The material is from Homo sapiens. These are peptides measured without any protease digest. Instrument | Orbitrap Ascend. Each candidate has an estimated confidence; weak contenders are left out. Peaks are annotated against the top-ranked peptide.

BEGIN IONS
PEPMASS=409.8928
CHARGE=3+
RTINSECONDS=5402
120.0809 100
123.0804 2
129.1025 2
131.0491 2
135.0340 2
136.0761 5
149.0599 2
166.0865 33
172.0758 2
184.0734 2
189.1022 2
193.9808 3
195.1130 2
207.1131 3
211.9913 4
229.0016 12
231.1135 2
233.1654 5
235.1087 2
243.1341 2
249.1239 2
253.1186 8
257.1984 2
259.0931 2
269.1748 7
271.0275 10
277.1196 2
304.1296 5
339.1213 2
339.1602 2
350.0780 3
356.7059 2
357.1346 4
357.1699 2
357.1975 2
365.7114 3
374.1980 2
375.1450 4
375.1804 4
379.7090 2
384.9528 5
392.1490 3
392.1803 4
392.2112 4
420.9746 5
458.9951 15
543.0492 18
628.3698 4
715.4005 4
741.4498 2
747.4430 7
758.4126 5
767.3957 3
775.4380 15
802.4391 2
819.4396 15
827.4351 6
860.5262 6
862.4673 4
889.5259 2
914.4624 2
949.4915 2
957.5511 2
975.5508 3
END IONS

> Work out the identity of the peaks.
166.09 y1 +F
253.12 y2 +S
257.20 b2 +KK
129.10 b2++
628.37 b5 +IEE
775.44 b6 +F
975.55 b8 +LS
235.11 y2-H2O
758.41 b6-NH3
379.71 b6-NH3++
957.55 b8-H2O
747.44 a6
243.13 int(IE)
249.12 int(EF-CO)
259.09 int(EE)
277.12 int(EF)
120.08 imm(F)

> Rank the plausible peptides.
KKIEEFLSSF (secure, 98%)

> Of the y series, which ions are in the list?
y1 and y2.

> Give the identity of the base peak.
At m/z 120.0809: imm(F), corresponding to the immonium ion of phenylalanine.

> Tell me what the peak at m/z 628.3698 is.
You are looking at b5 at m/z 628.3698, which corresponds to the first 5 residues (KKIEE), charge 1+.

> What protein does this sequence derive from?
Nardilysin (NRDC, O43847), residues 993 to 1002.